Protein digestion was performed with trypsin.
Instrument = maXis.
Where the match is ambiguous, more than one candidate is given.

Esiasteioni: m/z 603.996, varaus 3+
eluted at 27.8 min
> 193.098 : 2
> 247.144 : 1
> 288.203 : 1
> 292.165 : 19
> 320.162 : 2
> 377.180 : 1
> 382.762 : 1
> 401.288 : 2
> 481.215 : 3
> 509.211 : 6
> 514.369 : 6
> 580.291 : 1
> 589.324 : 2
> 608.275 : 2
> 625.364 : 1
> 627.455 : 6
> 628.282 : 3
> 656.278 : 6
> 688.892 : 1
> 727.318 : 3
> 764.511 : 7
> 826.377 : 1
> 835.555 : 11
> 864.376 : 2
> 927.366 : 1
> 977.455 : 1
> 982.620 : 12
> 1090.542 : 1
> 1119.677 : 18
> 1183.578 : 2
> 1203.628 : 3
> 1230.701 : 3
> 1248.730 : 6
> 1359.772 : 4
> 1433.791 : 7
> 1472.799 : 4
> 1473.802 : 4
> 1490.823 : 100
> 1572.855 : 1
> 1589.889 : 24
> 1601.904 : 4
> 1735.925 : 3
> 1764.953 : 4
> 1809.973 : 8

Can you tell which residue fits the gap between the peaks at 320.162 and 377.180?
Gap of 57.018 observed, consistent with residue mass 57.021 for glycine (G).

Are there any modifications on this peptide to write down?
Yes. Reportable: carbamidomethylation on the N-terminus.

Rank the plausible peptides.
[+57.0215]-YVGGQEHFAHLLILR
P(correct): 85%
Also possible: something else [15%]

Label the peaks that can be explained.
{"y13": 1490.823, "y14": 1589.889, "a2": 292.165, "y9": 1119.677, "y8": 982.620, "y7": 835.555, "precursor": 1809.973, "y6": 764.511, "y12": 1433.791, "y10": 1248.730, "y5": 627.455, "y4": 514.369, "y13-17": 1473.802, "y11-17": 1359.772, "y13-18": 1472.799, "y10-18": 1230.701, "b2": 320.162, "y3": 401.288, "a1": 193.098, "b3": 377.180, "y2": 288.203, "y6^2+": 382.762, "y14-17": 1572.855, "y11^2+": 688.892}

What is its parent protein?
Alpha-1-acid glycoprotein 1 (ORM1, P02763), residues 109 to 123.

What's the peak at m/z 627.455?
Peak m/z 627.455 -> y5: the last 5 residues (LLILR), charge 1+.

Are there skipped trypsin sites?
Zero missed sites.